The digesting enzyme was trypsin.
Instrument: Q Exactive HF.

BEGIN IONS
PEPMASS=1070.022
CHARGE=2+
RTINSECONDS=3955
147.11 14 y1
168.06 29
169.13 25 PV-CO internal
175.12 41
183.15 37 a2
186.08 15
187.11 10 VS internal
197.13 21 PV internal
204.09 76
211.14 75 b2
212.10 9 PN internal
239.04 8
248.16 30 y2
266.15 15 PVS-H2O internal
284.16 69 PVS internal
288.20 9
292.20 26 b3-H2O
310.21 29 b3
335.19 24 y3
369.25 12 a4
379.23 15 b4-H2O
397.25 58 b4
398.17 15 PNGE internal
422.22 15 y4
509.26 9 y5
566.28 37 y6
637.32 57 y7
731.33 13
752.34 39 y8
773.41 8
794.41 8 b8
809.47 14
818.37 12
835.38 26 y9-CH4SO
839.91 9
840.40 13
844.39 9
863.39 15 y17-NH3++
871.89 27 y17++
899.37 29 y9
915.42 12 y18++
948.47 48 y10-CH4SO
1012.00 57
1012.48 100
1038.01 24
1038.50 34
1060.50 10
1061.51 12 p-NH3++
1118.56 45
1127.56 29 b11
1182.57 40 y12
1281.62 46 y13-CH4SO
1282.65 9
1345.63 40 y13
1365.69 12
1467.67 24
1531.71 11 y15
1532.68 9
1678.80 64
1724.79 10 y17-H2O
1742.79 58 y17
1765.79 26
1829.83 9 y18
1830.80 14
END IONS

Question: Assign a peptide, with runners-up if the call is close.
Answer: LPVSPNGEYGILM[Oxidation]DAGSSSTK
Probability correct: 99%

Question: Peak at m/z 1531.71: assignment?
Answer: Ion: y15. m/z: 1531.71. Corresponds to the last 15 residues (GEYGILMDAGSSSTK), charge 1+.

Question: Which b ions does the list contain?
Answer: b2, b3, b4, b8 and b11.

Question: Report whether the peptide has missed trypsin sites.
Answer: Missed sites: 0.